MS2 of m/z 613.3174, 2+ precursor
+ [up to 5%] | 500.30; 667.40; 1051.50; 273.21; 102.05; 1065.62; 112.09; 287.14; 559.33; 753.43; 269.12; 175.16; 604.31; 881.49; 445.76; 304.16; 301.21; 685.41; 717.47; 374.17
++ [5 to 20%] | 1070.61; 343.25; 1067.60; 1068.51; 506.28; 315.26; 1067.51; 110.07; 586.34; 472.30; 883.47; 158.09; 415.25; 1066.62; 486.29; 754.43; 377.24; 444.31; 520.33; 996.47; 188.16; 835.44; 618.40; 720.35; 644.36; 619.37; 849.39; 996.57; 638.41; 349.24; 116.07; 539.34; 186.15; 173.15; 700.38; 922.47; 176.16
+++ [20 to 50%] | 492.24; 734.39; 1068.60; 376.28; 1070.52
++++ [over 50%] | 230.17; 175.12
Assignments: {"y1": 175.12, "y2": 304.16, "y4": 492.24, "y6": 720.35, "y7": 849.39, "b1": 377.24, "b2": 506.28, "b3": 619.37, "b4": 734.39, "b5": 835.44, "b6": 922.47, "y1-NH3": 158.09, "y2-NH3": 287.14, "y3-NH3": 374.17, "a1": 349.24, "precursor-H2O++": 604.31, "immonium E": 102.05, "immonium R-NH3": 112.09, "intact tag": 230.17}
Proposed peptides:
#1 (tmt)-FELDTSER, probability 99%
Chemical formula: C50[13C]4H85N12[15N]O19
Mass error: +1.1 ppm
Intensity explained: 44%
Backbone bonds with an ion: 7 of 7
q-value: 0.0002
Protein match: Dolichyl-diphosphooligosaccharide--protein glycosyltransferase subunit 2 (Rpn2, P25235)
Organism: Rattus norvegicus
Precursor neutral mass: 1224.620 Da
Order taken from the database: none

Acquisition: Origin (species): Rattus norvegicus. Recorded for this sample: strain: INS-1E; material: cell lysate; medium: Krebs-Ringer bicarbonate HEPES buffer; multiplexed conditions: high glucose 16.7 mM and low glucose 2.5 mM at 5, 30 and 60 min. The enzyme used for digestion was trypsin. Data were collected on LTQ Orbitrap Elite.